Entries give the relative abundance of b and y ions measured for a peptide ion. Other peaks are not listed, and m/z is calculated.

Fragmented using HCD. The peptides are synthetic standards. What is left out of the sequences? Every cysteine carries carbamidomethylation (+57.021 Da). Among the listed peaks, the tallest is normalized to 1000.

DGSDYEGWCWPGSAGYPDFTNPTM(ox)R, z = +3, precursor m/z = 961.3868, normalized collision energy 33
[173.056,111] = b2
[175.119,280] = y1
[212.105,97] = y3^2
[260.088,54] = b3
[375.115,107] = b4
[520.255,429] = y4
[538.178,76] = b5
[547.750,286] = y9^2
[634.298,176] = y5
[667.221,131] = b6
[735.345,218] = y6
[882.414,243] = y7
[910.321,107] = b8
[997.441,144] = y8
[1094.494,1000] = y9

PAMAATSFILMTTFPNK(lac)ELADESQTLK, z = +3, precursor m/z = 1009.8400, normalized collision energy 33
[147.113,459] = y1
[169.097,611] = b2
[300.138,223] = b3
[442.212,261] = b5
[543.260,279] = b6
[576.335,381] = y5
[772.894,352] = y13^2
[777.360,675] = b8
[820.405,423] = y7
[890.444,843] = b9
[891.442,986] = y8
[1003.528,597] = b10
[1004.526,1000] = y9
[1133.568,602] = y10
[1333.685,324] = y11
[1364.691,233] = y24^2
[1544.780,937] = y13

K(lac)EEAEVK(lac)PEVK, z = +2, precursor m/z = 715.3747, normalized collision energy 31
[147.113,176] = y1
[246.181,107] = y2
[330.166,412] = b2
[386.234,8] = y6^2
[450.755,9] = y7^2
[459.209,246] = b3
[472.277,554] = y4
[530.246,71] = b4
[642.322,17] = b10^2
[659.288,55] = b5
[672.393,1000] = y5
[758.357,43] = b6
[771.461,68] = y6
[900.504,122] = y7
[958.473,4] = b7
[971.541,125] = y8
[1055.526,3] = b8
[1100.583,292] = y9
[1184.568,20] = b9
[1229.626,27] = y10

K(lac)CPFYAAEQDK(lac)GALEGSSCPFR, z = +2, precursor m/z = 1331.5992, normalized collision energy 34
[175.119,1000] = y1
[419.240,602] = y3
[810.356,232] = y7
[1180.542,434] = y11

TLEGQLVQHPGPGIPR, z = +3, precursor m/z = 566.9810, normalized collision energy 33
[175.119,173] = y1
[215.139,341] = b2
[270.169,20] = y5^2
[272.172,122] = y2
[344.182,24] = b3
[347.206,66] = y7^2
[385.256,8] = y3
[401.203,7] = b4
[415.735,59] = y8^2
[442.277,16] = y4
[479.764,26] = y9^2
[529.262,6] = b5
[529.299,109] = y10^2
[539.330,72] = y5
[585.841,122] = y11^2
[596.352,103] = y6
[642.346,15] = b6
[649.870,17] = y12^2
[678.381,267] = y13^2
[693.404,1000] = y7
[742.902,345] = y14^2
[799.444,23] = y15^2
[830.463,254] = y8
[958.522,203] = y9
[1057.590,126] = y10
[1170.674,47] = y11

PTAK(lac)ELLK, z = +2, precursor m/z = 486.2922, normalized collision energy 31
[147.113,735] = y1
[199.108,438] = b2
[235.634,2] = b4^2
[260.197,279] = y2
[270.145,40] = b3
[300.155,49] = b5^2
[351.723,12] = y5^2
[356.697,27] = b6^2
[373.281,156] = y3
[413.239,21] = b7^2
[437.766,30] = y7^2
[470.261,169] = b4
[502.324,147] = y4
[599.304,332] = b5
[702.440,236] = y5
[712.388,296] = b6
[773.477,1000] = y6
[825.472,50] = b7
[874.524,880] = y7

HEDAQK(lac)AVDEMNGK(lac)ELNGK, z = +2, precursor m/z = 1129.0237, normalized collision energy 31
[147.113,96] = y1
[204.134,334] = y2
[267.109,808] = b2
[318.177,534] = y3
[382.136,392] = b3
[431.261,353] = y4
[453.173,251] = b4
[560.304,366] = y5
[581.231,557] = b5
[598.265,58] = b10^2
[749.317,17] = b13^2
[760.420,149] = y6
[781.348,1000] = b6
[817.441,363] = y7
[849.375,6] = b14^2
[852.385,529] = b7
[913.897,18] = b15^2
[931.484,272] = y8
[951.453,682] = b8
[1055.971,101] = b18^2
[1060.494,34] = y18^2
[1062.525,212] = y9
[1066.480,529] = b9
[1191.567,281] = y10
[1195.523,218] = b10
[1306.594,647] = y11
[1326.563,86] = b11
[1405.663,275] = y12
[1440.606,141] = b12
[1476.700,440] = y13
[1497.627,146] = b13
[1676.816,246] = y14
[1697.744,135] = b14
[1804.875,61] = y15
[1826.786,169] = b15
[1875.912,24] = y16
[1939.870,53] = b16
[1990.939,101] = y17

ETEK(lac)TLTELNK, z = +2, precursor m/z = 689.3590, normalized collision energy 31
[147.113,408] = y1
[231.098,246] = b2
[261.156,457] = y2
[374.240,341] = y3
[503.282,351] = y4
[509.793,106] = y8^2
[574.314,34] = y9^2
[604.330,520] = y5
[616.306,30] = b10^2
[661.304,116] = b5
[717.414,683] = y6
[818.462,1000] = y7
[875.436,42] = b7
[1018.578,248] = y8
[1147.620,257] = y9
[1231.605,45] = b10
[1248.668,401] = y10

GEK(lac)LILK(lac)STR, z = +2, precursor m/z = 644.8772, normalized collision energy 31
[175.119,253] = y1
[187.071,126] = b2
[276.167,84] = y2
[363.199,361] = y3
[387.187,1000] = b3
[451.787,7] = y7^2
[500.271,188] = b4
[551.845,45] = y8^2
[563.315,395] = y4
[613.356,101] = b5
[676.399,776] = y5
[726.440,19] = b6
[789.483,954] = y6
[902.567,692] = y7
[926.556,10] = b7
[1013.588,8] = b8
[1102.683,165] = y8

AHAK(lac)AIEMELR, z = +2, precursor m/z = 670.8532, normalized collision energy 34
[175.119,318] = y1
[209.103,756] = b2
[280.140,261] = b3
[288.203,169] = y2
[397.214,22] = b7^2
[417.246,18] = y3
[480.257,78] = b4
[548.286,92] = y4
[551.294,78] = b5
[635.335,208] = y10^2
[664.378,36] = b6
[677.329,95] = y5
[790.413,171] = y6
[793.420,31] = b7
[861.450,311] = y7
[924.461,26] = b8
[1061.566,384] = y8
[1132.603,1000] = y9